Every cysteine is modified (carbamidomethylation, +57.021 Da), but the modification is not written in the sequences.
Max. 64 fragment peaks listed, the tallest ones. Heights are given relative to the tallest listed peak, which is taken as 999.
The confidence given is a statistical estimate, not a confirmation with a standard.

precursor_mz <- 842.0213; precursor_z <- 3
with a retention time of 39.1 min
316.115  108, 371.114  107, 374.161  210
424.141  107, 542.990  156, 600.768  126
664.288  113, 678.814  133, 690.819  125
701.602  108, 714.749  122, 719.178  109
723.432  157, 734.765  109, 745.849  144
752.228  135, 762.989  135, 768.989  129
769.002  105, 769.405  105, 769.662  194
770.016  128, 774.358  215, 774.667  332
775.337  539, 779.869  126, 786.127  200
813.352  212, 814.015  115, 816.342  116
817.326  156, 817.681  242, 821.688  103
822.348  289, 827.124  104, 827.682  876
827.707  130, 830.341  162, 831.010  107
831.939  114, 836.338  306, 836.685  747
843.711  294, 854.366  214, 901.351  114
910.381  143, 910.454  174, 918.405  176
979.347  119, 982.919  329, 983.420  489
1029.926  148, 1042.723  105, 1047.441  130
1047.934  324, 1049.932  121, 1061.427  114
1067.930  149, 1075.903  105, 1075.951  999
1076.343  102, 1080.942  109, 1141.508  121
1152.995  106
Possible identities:
  SDK[Carbamyl]GEEQCQDHQELDFISGMK	0.35
  [Carbamyl]-SDKGEEQCQDHQELDFISGMK	0.05
The site of the modification is ambiguous.
Measured neutral mass: 2523.042 Da
Assigned peaks, assuming the first: 374.161 -> b3, 734.765 -> b12-NH3 2+, 774.358 -> y13 2+, 774.667 -> y19 3+, 817.326 -> b7, 836.338 -> precursor-NH3 3+, 854.366 -> y14 2+, 910.454 -> y8, 918.405 -> y15 2+, 982.919 -> y16 2+, 983.420 -> y16 2+ isotope, 1047.441 -> y17 2+, 1075.951 -> y18 2+, 1152.995 -> y19-NH3 2+

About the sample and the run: Sample details: organism: Macaca fascicularis; material: sperm. Enzyme: trypsin. The mass spectrometer used for acquisition was timsTOF Pro.